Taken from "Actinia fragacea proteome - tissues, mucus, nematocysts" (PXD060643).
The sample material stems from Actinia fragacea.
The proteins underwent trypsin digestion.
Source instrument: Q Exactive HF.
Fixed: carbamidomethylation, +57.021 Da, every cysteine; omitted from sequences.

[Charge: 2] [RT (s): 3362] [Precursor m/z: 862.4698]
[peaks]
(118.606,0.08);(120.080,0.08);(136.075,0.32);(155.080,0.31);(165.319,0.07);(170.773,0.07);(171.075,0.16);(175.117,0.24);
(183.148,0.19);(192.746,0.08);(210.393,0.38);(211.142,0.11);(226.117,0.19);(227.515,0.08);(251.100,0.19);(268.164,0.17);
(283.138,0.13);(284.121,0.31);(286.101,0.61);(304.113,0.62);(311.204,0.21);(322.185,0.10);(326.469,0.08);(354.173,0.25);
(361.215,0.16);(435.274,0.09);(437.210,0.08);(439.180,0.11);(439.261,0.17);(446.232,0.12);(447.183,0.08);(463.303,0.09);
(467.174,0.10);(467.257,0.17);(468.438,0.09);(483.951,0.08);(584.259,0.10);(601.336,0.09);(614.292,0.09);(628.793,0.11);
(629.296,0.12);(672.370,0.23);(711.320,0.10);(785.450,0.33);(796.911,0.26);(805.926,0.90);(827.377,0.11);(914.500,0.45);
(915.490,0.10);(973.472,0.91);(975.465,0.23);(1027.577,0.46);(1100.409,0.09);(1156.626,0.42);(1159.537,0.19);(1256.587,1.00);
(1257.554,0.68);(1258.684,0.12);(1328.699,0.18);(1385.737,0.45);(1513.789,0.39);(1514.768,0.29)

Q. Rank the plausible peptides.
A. LPGAGATEIELANQIAR, probability 99%

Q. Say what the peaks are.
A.
  175.12 y1
  601.34 y5
  672.37 y6
  785.45 y7
  914.50 y8
  1027.58 y9
  1156.63 y10
  1328.70 y12
  1385.74 y13
  1513.79 y15
  805.93 y16(2+)
  211.14 b2
  268.16 b3
  467.26 b6
  796.91 y16-18(2+)
  183.15 a2
  439.26 a6
  226.12 int(PGA)
  283.14 int(PGAG)
  354.17 int(PGAGA)

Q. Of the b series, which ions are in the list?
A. b2, b3 and b6.

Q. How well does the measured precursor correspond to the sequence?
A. Calculation gives m/z 862.4705, hence an error of -0.8 ppm.